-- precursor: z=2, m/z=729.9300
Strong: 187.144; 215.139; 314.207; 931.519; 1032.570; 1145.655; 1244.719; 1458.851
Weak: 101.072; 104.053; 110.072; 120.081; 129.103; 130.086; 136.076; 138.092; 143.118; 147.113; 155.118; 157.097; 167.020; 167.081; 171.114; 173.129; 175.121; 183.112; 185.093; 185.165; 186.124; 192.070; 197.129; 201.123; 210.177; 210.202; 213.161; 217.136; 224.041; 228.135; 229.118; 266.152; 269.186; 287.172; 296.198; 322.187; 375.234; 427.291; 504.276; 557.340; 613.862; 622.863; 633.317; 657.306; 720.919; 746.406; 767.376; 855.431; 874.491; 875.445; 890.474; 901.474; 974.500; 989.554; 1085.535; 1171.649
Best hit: TIVLTGKLEELSR
Match confidence: 99%
Chemical formula: C64H115N17O21
Precursor error: +0.1 ppm
Explained intensity: 74%
Cleavages seen: 10 of 12
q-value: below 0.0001
Protein: DNA ligase (ligA, O31498)
Position in protein: 599-611
Protein's organism: Bacillus subtilis
Assigned peaks:
internal LS-28 173.129
y1 175.121
internal LS-18 183.112
internal IV-28 185.165
internal GK 186.124
a2 187.144
b2-18 197.129
internal LS 201.123
internal IV 213.161
b2 215.139
internal TGK 287.172
b3-18 296.198
b3 314.207
y3 375.234
b4 427.291
y4 504.276
y11-18^2 613.862
y11^2 622.863
y5 633.317
parent-18^2 720.919
y6 746.406
y7 874.491
y8 931.519
y9 1032.570
y10 1145.655
y11 1244.719
parent 1458.851

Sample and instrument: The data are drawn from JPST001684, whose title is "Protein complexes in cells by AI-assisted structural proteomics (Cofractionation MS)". Taxonomy: Bacillus subtilis subsp. subtilis str. 168. Digestion: trypsin. The peptides were measured on Q Exactive.